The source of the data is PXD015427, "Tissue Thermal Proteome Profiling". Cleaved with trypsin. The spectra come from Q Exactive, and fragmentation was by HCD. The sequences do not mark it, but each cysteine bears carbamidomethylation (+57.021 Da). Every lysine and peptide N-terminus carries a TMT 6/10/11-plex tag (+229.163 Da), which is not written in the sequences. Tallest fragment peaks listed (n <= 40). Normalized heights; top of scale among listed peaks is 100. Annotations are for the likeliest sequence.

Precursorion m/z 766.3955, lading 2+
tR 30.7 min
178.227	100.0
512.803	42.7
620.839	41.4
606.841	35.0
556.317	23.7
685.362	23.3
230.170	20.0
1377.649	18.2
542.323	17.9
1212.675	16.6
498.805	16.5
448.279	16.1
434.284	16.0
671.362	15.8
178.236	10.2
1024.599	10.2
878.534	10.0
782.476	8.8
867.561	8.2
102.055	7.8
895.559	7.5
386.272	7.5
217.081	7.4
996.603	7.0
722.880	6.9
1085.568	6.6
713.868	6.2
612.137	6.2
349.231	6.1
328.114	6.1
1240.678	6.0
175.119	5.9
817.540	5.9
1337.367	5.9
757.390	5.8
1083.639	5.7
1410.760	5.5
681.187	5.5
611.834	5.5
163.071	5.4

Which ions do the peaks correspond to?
{"y2+": 163.071, "b1+": 386.272, "b5+": 782.476, "b6+": 895.559, "b6++": 448.279, "b7+": 1024.599, "b7++": 512.803, "b8++": 556.317, "b9+": 1240.678, "b9++": 620.839, "b10++": 685.362, "b11++": 713.868, "b6-NH3+": 878.534, "b9-H2O++": 611.834, "a6+": 867.561, "a7+": 996.603, "a9+": 1212.675, "precursor-H2O++": 757.390, "Imm-E": 102.055, "cleaved tag": 230.170}

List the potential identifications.
REPLGLESEEGS, 99%

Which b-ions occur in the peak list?
b1, b5, b6, b7, b8, b9, b10 and b11.

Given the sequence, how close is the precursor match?
Taking 766.3937 as the calculated m/z, the error equals +2.3 ppm.

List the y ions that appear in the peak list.
y2.